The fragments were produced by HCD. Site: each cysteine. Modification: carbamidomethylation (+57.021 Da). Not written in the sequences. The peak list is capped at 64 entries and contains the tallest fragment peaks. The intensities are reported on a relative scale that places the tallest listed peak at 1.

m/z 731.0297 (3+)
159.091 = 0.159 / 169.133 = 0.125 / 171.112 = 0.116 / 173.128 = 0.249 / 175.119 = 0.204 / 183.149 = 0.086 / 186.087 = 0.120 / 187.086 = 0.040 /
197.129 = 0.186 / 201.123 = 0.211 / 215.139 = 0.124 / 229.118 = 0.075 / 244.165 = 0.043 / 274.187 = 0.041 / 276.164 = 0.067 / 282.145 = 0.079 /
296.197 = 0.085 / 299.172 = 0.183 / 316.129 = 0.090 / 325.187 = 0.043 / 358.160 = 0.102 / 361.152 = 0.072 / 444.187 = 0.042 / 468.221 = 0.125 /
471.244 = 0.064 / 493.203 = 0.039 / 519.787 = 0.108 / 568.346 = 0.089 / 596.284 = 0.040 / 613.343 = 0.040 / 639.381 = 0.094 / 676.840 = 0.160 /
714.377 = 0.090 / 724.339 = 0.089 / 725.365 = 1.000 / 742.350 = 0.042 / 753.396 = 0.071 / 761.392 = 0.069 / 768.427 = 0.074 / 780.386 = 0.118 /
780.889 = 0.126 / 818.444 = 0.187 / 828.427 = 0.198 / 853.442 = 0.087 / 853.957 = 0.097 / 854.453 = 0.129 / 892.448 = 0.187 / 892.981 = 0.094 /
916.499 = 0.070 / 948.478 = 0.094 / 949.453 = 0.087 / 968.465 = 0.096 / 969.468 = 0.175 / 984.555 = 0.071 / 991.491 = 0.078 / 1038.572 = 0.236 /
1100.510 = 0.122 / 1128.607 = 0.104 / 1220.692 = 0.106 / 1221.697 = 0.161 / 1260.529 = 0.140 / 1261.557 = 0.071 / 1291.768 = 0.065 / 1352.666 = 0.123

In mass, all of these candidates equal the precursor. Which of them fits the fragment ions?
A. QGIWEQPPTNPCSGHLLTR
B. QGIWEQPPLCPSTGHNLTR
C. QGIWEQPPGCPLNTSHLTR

QGIWEQPPGCPLNTSHLTR, choice C.

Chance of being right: 99%
What each peak is:
- imm(W), 159.091
- internal GI, 171.112
- y1, 175.119
- b2, 186.087
- internal LT-H2O, 197.129
- internal LT, 215.139
- y2, 276.164
- b3-NH3, 282.145
- b3, 299.172
- internal WE, 316.129
- internal PLN, 325.187
- internal WEQ, 444.187
- b4-NH3, 468.221
- y9^2, 519.787
- b5-H2O, 596.284
- y5, 613.343
- y12^2, 676.840
- y6, 714.377
- b6-H2O, 724.339
- y13^2, 725.365
- b6, 742.350
- y14-H2O^2, 780.386
- y14-NH3^2, 780.889
- y7, 828.427
- b17-H2O^2, 949.453
- y9, 1038.572
- y12, 1352.666